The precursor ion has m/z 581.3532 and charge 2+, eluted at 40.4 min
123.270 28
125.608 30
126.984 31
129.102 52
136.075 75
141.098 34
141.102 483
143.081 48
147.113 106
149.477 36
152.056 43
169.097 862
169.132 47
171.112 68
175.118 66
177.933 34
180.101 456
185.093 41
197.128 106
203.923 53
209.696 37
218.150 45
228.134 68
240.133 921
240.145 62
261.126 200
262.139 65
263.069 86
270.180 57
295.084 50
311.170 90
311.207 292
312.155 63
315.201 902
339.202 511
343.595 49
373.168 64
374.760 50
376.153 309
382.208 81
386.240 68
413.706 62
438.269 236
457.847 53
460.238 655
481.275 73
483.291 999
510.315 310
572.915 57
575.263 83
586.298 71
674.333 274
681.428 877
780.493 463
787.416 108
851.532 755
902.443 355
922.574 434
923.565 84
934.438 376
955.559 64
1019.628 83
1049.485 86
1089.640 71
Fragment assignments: 147.113 y1 +K, 218.150 y2 +A, 315.201 y3 +P, 386.240 y4 +A, 483.291 y5 +P, 681.428 y7 +VV, 780.493 y8 +V, 851.532 y9 +A, 922.574 y10 +A, 1019.628 y11 +P, 510.315 y11++, 143.081 b2 +AA, 240.133 b3 +P, 311.170 b4 +A, 382.208 b5 +A, 481.275 b6 +V, 129.102 y1-H2O, 141.102 internal-AP-CO, 169.097 internal-AP, 169.132 internal-VP-CO, 171.112 internal-AV, 197.128 internal-VP, 270.180 internal-AVV, 339.202 internal-PAAV, 438.269 internal-PAAVV
Possible peptides:
1) AAPAAVVVPAPAK (confidence 99%)
Elemental formula: C54H92N14O14
Mass error: +0.1 ppm
Share of listed intensity explained: 65%
Bond coverage: 10 of 12
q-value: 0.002
Termini: one end was not made by the enzyme
Stretches of unproven order: none

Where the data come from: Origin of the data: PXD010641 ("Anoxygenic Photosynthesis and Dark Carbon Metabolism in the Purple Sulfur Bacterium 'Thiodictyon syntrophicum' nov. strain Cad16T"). The origin of the sample is Candidatus Thiodictyon syntrophicum str. Cad16. Conditions of this sample: strain: Cad16T; genome: GCA_002813775.1; material: cells from in situ dialysis bag culture; medium: autotrophic Pfennig's medium II; setting: Lake Cadagno chemocline, in situ. Proteins were subjected to digestion with trypsin. Acquired on Q Exactive with HCD.